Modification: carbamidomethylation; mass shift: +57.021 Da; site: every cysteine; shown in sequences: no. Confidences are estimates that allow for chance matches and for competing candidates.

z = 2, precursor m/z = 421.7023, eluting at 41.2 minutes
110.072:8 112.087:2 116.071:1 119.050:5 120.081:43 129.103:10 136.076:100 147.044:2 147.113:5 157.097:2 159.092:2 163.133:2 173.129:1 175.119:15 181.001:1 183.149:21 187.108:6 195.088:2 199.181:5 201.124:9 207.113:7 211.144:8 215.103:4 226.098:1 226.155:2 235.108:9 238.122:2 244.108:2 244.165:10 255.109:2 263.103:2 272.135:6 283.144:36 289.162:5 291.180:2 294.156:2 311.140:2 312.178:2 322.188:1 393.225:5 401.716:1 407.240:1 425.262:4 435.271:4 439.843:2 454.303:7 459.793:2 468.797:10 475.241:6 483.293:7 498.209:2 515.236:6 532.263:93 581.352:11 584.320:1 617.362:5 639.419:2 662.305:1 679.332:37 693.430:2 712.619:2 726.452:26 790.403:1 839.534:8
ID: YFGWNR
Assignment confidence: 99%
Modifications: none
Precursor mass error: +3.5 ppm
Intensity explained: 60%
Bond coverage: 5 of 5
Observed mass: 841.390 Da
Order not fixed by the main ion series: none
Ions assigned:
110.072 8 ?
112.087 2 imm R-NH3
116.071 1 ?
119.050 5 ?
120.081 43 imm F
129.103 10 ?
136.076 100 imm Y
147.044 2 ?
147.113 5 ?
157.097 2 ?
159.092 2 imm W
163.133 2 ?
173.129 1 ?
175.119 15 y1+
181.001 1 ?
183.149 21 ?
187.108 6 ?
195.088 2 ?
199.181 5 ?
201.124 9 ?
207.113 7 ?
211.144 8 ?
215.103 4 ?
226.098 1 ?
226.155 2 ?
235.108 9 ?
238.122 2 ?
244.108 2 int. GW
244.165 10 ?
255.109 2 ?
263.103 2 ?
272.135 6 y2-NH3+
283.144 36 a2+
289.162 5 y2+
291.180 2 ?
294.156 2 ?
311.140 2 b2+
312.178 2 ?
322.188 1 ?
393.225 5 ?
401.716 1 ?
407.240 1 ?
425.262 4 ?
435.271 4 ?
439.843 2 ?
454.303 7 ?
459.793 2 ?
468.797 10 ?
475.241 6 y3+
483.293 7 ?
498.209 2 ?
515.236 6 y4-NH3+
532.263 93 y4+
581.352 11 ?
584.320 1 ?
617.362 5 ?
639.419 2 ?
662.305 1 y5-NH3+
679.332 37 y5+
693.430 2 ?
712.619 2 ?
726.452 26 ?
790.403 1 ?
839.534 8 ?

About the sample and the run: The sample was prepared from Homo sapiens. Recorded for this sample: strain: HEK293; material: cells; fraction: 01. The digest was prepared with trypsin. Fragmented using HCD.